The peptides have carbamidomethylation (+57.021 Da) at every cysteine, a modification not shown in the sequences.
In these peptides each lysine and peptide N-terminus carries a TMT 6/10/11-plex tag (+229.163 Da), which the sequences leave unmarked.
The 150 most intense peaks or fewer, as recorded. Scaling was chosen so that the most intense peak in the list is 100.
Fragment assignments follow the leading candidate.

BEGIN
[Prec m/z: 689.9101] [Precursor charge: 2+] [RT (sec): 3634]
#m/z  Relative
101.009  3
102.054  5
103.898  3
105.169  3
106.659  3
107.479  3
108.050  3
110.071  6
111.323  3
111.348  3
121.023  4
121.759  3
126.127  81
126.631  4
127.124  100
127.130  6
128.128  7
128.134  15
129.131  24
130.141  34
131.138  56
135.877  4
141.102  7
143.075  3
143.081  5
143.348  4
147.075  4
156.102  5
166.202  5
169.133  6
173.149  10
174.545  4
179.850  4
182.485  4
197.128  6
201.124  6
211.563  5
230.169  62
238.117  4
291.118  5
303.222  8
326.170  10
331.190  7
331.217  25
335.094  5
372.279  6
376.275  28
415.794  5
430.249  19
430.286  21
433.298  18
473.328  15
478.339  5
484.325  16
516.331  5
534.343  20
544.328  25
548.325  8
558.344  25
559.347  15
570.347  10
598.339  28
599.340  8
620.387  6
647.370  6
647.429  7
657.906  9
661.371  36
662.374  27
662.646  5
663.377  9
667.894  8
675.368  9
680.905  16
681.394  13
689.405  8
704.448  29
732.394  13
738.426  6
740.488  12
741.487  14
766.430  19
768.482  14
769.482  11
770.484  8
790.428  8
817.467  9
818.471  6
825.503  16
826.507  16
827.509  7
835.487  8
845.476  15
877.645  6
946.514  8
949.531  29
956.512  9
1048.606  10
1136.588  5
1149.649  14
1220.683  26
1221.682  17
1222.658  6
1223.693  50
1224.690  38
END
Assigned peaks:
376.275 y1 +K
433.298 y2 +G
534.343 y3 +T
647.429 y4 +L
704.448 y5 +G
835.487 y6 +M
949.531 y7 +N
1048.606 y8 +V
331.217 b1 +T
430.286 b2 +V
544.328 b3 +N
675.368 b4 +M
732.394 b5 +G
845.476 b6 +L
946.514 b7 +T
817.467 y6-H2O
303.222 a1
516.331 a3
647.370 a4
680.905 precursor-H2O 2+
681.394 precursor-NH3 2+
230.169 whole tag
126.127 tag reporter
127.124 tag reporter
127.130 tag reporter
128.128 tag reporter
128.134 tag reporter
129.131 tag reporter
130.141 tag reporter
131.138 tag reporter
818.471 y6-H2O isotope
Putative IDs:
1) TVNMGLTGK, 99%
Chemical formula: C54[13C]8H109N13[15N]2O17S; Monoisotopic mass: 1377.8056 Da; Error: +0.1 ppm; Explained intensity: 49%; Protein match: Acyl-CoA dehydrogenase family member 9 (ACAD9, A0ABI7WV24); Protein's organism: Felis catus; Order taken from the database: none

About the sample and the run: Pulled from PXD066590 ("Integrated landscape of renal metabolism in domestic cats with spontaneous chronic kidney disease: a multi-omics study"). The sample originates from Felis catus. Recorded for this sample: material: kidney medulla. Cleaved with trypsin. For these measurements the instrument was Orbitrap Fusion Lumos.